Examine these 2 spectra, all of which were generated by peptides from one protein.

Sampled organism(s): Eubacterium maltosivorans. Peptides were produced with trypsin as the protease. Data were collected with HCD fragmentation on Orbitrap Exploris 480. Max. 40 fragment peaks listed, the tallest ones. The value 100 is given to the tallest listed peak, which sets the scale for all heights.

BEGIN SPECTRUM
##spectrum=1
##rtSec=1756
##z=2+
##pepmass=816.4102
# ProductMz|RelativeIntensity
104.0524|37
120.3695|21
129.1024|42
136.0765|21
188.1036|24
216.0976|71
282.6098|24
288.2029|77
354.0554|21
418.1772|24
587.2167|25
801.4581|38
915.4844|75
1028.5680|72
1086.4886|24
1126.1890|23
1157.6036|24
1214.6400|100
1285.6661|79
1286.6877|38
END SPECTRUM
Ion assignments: y2 at 288.20 | y7 at 801.46 | y8 at 915.48 | y9 at 1028.57 | y10 at 1157.60 | y11 at 1214.64 | y12 at 1285.67 | b2 at 216.10 | b4 at 418.18 | b6-NH3 at 587.22 | a2 at 188.10 | imm(M) at 104.05
Potential peptides:
- NTMAGELNGELVDIR	fairly confident, 90%

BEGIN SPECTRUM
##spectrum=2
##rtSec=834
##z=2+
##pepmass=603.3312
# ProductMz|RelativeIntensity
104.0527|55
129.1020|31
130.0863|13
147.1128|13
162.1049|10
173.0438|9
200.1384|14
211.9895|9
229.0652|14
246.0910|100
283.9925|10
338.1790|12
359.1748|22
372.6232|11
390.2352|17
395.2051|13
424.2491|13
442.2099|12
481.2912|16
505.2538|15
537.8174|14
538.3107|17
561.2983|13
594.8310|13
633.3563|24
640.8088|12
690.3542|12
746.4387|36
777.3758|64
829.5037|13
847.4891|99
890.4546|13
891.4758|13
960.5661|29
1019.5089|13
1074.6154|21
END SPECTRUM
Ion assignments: y1 at 147.11 | y4 at 390.24 | y6 at 633.36 | y7 at 746.44 | y8 at 847.49 | y8²⁺ at 424.25 | y9 at 960.57 | y10 at 1074.62 | b2 at 246.09 | b3 at 359.17 | y1-H2O at 129.10 | y1-NH3 at 130.09 | b2-NH3 at 229.07 | b4-H2O at 442.21 | imm(M) at 104.05
Potential peptides:
- MNITLKDGSVK	confident, 99%

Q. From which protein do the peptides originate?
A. Threonine--tRNA ligase (thrS, A0A4P9C758).

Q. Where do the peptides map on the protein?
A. MNITLKDGSVK (1-11), NTMAGELNGELVDIR (33-47).

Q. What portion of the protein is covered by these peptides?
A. The protein has 637 residues and they cover 26 of them (4%).